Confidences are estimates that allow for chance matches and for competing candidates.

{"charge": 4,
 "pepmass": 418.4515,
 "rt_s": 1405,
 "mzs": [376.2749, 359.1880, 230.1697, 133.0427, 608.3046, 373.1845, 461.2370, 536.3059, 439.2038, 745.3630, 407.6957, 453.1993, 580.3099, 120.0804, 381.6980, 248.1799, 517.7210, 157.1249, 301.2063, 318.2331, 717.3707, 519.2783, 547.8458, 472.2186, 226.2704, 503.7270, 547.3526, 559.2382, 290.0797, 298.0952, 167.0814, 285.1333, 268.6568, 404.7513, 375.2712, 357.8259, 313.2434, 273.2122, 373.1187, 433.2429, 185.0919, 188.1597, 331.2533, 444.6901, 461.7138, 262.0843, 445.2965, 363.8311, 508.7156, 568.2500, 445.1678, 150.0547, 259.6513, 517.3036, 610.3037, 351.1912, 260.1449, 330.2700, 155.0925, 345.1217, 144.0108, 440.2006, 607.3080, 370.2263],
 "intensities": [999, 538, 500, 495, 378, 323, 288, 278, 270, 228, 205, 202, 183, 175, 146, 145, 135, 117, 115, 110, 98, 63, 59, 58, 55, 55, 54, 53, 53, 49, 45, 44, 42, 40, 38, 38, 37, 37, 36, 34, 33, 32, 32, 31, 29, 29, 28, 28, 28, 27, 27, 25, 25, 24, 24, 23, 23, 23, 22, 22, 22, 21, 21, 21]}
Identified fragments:
376.2749 → y1
536.3059 → y2
268.6568 → y2 2+
301.2063 → b1
461.2370 → b2
608.3046 → b3
745.3630 → b4
373.1845 → b4 2+
453.1993 → b5 2+
517.7210 → b6 2+
568.2500 → b7 2+
519.2783 → y2-NH3
260.1449 → y2-NH3 2+
508.7156 → b6-H2O 2+
559.2382 → b7-H2O 2+
273.2122 → a1
433.2429 → a2
580.3099 → a3
717.3707 → a4
262.0843 → int(TC(cam))
285.1333 → int(FH)
290.0797 → int(C(cam)E)
298.0952 → int(HC(cam))
120.0804 → imm F
133.0427 → imm C(cam)
230.1697 → tag ion
Sequence: (tmt)-AC(cam)FHC(cam)ETC(cam)K(tmt)
How sure: 99%
PTMs: a TMT 6/10/11-plex tag on the N-terminus, carbamidomethylation on C2, carbamidomethylation on C5, carbamidomethylation on C8 and a TMT 6/10/11-plex tag on K9; Formula: C64[13C]8H113N17[15N]2O20S3; Explained intensity: 66%; Cleavages seen: 8 of 8; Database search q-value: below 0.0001; Protein's organism: Homo sapiens; Measured neutral mass: 1669.777 Da; Order taken from the database: none

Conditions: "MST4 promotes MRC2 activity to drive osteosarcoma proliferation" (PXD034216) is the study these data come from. The sample was obtained from Homo sapiens. Conditions of this sample: strain: SaOS-2; material: osteosarcoma cells; tmt mix: MST4 overexpression and empty vector control, three replicates each. Proteolysis: trypsin. The instrument in this experiment was Orbitrap Fusion; ions were fragmented by HCD.